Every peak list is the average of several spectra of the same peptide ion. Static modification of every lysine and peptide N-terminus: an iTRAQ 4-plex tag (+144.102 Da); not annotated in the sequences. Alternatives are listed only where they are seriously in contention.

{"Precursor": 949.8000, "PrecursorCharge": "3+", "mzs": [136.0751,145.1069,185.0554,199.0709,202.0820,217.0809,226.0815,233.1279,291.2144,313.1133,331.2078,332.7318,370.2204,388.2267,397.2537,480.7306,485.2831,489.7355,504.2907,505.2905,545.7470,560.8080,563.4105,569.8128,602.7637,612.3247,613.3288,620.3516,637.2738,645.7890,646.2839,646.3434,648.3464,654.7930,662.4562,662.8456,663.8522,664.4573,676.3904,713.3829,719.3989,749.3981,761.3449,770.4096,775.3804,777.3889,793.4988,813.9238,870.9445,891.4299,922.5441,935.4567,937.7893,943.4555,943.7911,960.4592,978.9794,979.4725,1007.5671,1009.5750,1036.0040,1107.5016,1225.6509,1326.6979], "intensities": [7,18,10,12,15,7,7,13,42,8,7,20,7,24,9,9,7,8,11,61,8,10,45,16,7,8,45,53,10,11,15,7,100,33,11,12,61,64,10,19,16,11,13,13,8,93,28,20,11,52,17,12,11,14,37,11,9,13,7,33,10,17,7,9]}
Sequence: VSGPYENSENSNVTSESEETKK (99%)
Calculated mass: 2846.3783 Da | Bonds covered: 19 of 21
Peak annotations:
- 291.2144: y1
- 563.4105: y2
- 664.4573: y3
- 332.7318: y3^2
- 793.4988: y4
- 397.2537: y4^2
- 922.5441: y5
- 1009.5750: y6
- 505.2905: y6^2
- 569.8128: y7^2
- 1225.6509: y8
- 613.3288: y8^2
- 1326.6979: y9
- 663.8522: y9^2
- 713.3829: y10^2
- 770.4096: y11^2
- 813.9238: y12^2
- 870.9445: y13^2
- 978.9794: y15^2
- 1036.0040: y16^2
- 331.2078: b2
- 388.2267: b3
- 485.2831: b4
- 648.3464: b5
- 777.3889: b6
- 891.4299: b7
- 1107.5016: b9
- 560.8080: y7-18^2
- 370.2204: b3-18
- 960.4592: b8-18
- 620.3516: a5
- 749.3981: a6
- 943.7911: precursor-18^3
- 199.0709: int(SE-18)
- 202.0820: int(NS)
- 217.0809: int(SE)
- 136.0751: imm. Y
- 145.1069: tag ion
- 979.4725: y15^2 13C

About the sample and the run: Species sampled: Plasmodium falciparum. These are HCD spectra.